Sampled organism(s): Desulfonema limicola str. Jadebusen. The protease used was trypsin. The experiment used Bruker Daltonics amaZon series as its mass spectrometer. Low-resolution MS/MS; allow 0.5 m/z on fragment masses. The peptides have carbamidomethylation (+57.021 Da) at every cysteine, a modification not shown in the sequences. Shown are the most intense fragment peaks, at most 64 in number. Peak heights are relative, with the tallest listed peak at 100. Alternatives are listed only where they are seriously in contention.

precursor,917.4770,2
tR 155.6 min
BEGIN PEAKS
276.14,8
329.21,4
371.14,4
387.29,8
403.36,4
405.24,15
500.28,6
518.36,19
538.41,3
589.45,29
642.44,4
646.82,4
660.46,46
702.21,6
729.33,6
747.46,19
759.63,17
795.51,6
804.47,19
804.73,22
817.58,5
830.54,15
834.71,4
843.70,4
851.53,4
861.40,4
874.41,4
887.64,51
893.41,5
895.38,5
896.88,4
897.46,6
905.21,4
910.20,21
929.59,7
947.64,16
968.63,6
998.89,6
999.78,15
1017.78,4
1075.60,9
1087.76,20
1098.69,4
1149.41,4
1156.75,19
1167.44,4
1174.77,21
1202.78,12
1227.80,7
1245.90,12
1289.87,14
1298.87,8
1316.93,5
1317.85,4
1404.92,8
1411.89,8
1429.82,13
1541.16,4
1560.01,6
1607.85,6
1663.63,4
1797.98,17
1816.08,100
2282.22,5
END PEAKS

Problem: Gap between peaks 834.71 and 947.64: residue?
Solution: The residue mass of leucine or isoleucine (L/I) is 113.08, which matches the gap of 112.93.

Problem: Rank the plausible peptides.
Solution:
1. LLGFNSDSLGAVAALEEK 0.99

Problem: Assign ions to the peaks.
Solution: 887.64: y9; 660.46: y6; 589.45: y5; 804.73: y16++; 1174.77: b12; 1087.76: y11; 747.46: b7; 1156.75: b12-H2O; 518.36: y4; 759.63: y7; 947.64: b9; 830.54: y8; 405.24: y3; 1289.87: y13; 1429.82: b15; 1202.78: y12; 1245.90: b13; 1075.60: b11; 1411.89: b15-H2O; 1298.87: b14-H2O; 387.29: y3-H2O; 276.14: y2; 929.59: b9-H2O; 1227.80: b13-H2O; 1607.85: y16; 795.51: y16-H2O++; 817.58: b8-NH3; 1316.93: b14; 403.36: a4; 834.71: b8; 1317.85: b14 isotope; 642.44: y6-H2O

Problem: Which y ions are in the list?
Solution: y2, y3, y4, y5, y6, y7, y8, y9, y11, y12, y13 and y16.

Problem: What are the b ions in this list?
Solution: b7, b8, b9, b11, b12, b13, b14 and b15.

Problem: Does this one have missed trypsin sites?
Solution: Count: 0.